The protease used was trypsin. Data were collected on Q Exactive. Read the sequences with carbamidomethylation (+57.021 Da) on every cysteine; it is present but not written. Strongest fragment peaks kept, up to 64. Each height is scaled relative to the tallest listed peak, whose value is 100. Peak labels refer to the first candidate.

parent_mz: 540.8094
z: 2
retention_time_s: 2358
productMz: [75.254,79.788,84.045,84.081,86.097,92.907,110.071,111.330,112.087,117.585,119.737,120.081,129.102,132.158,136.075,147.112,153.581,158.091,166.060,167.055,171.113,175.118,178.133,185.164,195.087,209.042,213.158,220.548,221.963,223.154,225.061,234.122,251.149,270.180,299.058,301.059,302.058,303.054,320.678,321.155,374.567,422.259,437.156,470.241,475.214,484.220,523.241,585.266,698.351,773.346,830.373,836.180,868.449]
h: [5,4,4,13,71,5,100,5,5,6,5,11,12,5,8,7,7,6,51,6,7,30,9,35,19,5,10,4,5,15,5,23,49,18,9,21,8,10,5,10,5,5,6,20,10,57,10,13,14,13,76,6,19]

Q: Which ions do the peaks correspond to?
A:
110.071: imm H
86.097: imm L/I
185.164: a2
175.118: y1
470.241: y4
868.449: y8
270.180: b3
698.351: y6
585.266: y5
213.158: b2
158.091: y1-NH3
112.087: imm R-NH3

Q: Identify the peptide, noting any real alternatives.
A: VLGLLDGTHR
How sure: 99%

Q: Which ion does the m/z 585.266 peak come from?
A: The m/z 585.266 peak is y5, meaning the last 5 residues (DGTHR), charge 1+.